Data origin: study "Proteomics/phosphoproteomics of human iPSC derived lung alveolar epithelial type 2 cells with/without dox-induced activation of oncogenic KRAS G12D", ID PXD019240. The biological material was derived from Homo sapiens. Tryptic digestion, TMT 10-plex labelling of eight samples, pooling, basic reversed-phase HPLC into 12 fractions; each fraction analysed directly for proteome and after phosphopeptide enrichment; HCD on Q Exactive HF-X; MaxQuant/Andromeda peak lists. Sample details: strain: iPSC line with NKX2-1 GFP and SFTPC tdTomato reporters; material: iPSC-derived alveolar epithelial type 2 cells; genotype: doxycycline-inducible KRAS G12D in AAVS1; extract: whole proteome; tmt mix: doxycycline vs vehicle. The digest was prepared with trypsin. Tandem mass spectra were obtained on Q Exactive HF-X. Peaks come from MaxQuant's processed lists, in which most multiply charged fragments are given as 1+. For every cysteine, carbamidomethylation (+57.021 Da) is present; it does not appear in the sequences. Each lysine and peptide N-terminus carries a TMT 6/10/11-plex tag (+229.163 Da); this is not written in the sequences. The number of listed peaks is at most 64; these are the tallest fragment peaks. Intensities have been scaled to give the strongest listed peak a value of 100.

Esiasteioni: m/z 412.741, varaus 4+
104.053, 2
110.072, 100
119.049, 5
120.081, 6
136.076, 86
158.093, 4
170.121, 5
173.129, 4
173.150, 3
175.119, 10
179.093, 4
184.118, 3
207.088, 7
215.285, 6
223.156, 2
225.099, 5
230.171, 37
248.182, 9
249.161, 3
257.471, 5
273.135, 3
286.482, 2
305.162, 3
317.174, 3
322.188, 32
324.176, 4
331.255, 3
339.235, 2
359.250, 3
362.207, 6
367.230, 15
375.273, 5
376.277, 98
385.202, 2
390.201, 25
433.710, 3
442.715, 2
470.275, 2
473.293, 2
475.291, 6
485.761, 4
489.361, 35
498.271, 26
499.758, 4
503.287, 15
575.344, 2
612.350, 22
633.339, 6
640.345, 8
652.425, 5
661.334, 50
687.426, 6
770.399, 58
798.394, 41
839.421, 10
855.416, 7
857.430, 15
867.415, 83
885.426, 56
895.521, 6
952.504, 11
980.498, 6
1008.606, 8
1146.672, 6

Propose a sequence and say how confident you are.
1. CLHLTKDFR - 99%

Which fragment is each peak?
imm H at 110.072, imm F at 120.081, y1-NH3 at 158.093, y1 at 175.119, whole tag at 230.171, y2-NH3 at 305.162, y2 at 322.188, a1 at 362.207, b1 at 390.201, a2 at 475.291, b2 at 503.287, a3 at 612.350, b3 at 640.345, int. LTKD at 687.426, y5 at 895.521, y6 at 1008.606

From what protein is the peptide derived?
General transcription factor 3C polypeptide 2 (GTF3C2, Q8WUA4), residues 310 to 318.